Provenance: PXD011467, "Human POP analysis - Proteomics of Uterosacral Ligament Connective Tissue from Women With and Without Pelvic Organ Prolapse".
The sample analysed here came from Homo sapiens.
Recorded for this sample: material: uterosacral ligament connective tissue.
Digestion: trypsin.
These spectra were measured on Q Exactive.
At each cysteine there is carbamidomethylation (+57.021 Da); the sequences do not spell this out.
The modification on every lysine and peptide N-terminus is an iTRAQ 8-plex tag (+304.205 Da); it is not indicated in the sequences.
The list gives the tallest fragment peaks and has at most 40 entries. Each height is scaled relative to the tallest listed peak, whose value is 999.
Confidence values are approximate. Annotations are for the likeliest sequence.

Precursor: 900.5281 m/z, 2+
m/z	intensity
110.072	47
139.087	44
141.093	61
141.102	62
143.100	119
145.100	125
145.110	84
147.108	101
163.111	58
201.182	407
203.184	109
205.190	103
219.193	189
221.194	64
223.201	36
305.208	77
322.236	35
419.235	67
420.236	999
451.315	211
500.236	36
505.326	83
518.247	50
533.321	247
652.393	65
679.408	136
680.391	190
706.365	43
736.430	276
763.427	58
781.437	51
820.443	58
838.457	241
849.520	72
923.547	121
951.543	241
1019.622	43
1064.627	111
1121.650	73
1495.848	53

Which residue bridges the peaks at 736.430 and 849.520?
A residue mass of 113.084, that of leucine or isoleucine (L/I), matches the observed gap of 113.090.

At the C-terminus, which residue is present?
Lysine (K)

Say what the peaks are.
420.236: b1, 451.315: y1, 505.326: a2, 533.321: b2, 652.393: a3, 679.408: y3, 680.391: b3, 736.430: y4, 763.427: b4-H2O, 781.437: b4, 820.443: b5-H2O, 838.457: b5, 849.520: y5, 923.547: a6, 951.543: b6, 1019.622: y7, 1064.627: b7, 1121.650: b8

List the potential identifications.
DIFTGLIGPMK
Assignment confidence: 99%